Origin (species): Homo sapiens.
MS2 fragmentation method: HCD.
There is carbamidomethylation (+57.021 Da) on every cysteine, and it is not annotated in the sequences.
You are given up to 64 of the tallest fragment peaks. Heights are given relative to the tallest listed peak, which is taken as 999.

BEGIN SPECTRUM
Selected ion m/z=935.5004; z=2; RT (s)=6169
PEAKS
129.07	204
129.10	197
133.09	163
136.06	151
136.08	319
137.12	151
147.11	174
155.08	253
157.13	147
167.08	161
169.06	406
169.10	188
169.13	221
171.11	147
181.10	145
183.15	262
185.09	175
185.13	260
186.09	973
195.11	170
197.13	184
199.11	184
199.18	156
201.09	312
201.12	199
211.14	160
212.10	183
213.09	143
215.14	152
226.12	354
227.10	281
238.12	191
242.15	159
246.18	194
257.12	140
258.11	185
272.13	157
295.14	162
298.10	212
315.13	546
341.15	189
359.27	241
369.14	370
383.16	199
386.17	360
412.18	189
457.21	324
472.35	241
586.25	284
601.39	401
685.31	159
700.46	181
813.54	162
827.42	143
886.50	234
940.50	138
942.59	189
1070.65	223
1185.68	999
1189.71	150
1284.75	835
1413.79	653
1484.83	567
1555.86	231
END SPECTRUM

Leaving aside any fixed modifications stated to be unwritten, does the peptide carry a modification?
Negative.

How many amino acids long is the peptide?
Length: 17 residues.

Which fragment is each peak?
[(129.10, "y1-H2O"), (147.11, "y1"), (169.06, "b2-NH3"), (186.09, "b2"), (201.09, "int. EA"), (246.18, "y2"), (258.11, "int. QE"), (272.13, "int. EAA"), (298.10, "b3-NH3"), (315.13, "b3"), (359.27, "y3"), (369.14, "b4-NH3"), (386.17, "b4"), (457.21, "b5"), (472.35, "y4"), (586.25, "b6"), (601.39, "y5"), (685.31, "b7"), (700.46, "y6"), (813.54, "y7"), (942.59, "y8"), (1070.65, "y9"), (1185.68, "y10"), (1284.75, "y11"), (1413.79, "y12"), (1484.83, "y13"), (1555.86, "y14")]

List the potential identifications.
#1 GQEAAEVDQELVELLVK, 99%

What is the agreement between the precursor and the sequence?
Expected m/z 935.4938; deviation +7.0 ppm.